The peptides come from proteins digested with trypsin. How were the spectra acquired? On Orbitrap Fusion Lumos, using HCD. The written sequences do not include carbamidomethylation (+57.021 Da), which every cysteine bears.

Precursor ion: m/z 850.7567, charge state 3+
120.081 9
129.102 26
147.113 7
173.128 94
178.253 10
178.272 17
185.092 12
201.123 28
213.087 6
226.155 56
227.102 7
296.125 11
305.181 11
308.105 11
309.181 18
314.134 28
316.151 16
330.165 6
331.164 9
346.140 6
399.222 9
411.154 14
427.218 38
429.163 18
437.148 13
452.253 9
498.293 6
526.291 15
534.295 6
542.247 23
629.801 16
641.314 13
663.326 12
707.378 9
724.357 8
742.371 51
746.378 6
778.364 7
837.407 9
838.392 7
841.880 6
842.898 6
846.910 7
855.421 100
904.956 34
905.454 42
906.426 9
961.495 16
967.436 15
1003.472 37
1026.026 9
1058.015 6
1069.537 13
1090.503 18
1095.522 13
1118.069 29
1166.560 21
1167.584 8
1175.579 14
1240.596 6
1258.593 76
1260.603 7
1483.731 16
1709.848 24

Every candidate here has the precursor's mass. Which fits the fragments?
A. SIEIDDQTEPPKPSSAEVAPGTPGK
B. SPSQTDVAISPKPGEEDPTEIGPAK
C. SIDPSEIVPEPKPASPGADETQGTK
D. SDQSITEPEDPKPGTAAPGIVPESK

SIDPSEIVPEPKPASPGADETQGTK (C).

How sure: 99%
Assigned peaks: 129.10 = y1-H2O; 147.11 = y1; 173.13 = a2; 185.09 = internal PS; 201.12 = b2; 213.09 = internal DP; 226.16 = internal PK; 227.10 = internal PE; 296.13 = internal PSE-H2O; 305.18 = y3; 314.13 = internal PSE; 316.15 = b3; 330.17 = internal SEI; 427.22 = internal PSEI; 429.16 = internal DPSE; 452.25 = internal PEPK; 526.29 = internal PSEIV; 534.30 = y5; 629.80 = y13++; 663.33 = y6; 724.36 = b7-H2O; 742.37 = b7; 778.36 = y7; 846.91 = y17-NH3++; 855.42 = y17++; 904.96 = y18++; 905.45 = y18++ isotope; 906.43 = y9; 961.50 = y19++; 1003.47 = y10; 1026.03 = y20++; 1069.54 = y21++; 1090.50 = y11; 1118.07 = y22++; 1166.56 = y23-H2O++; 1175.58 = y23++; 1240.60 = y13-H2O; 1258.59 = y13; 1483.73 = y15; 1709.85 = y17
Probable second peptide in the scan: FCEVAKENGMDVFR (2+), giving 308.11 = b2; 437.15 = b3; 838.39 = y7; 967.44 = y8; 1095.52 = y9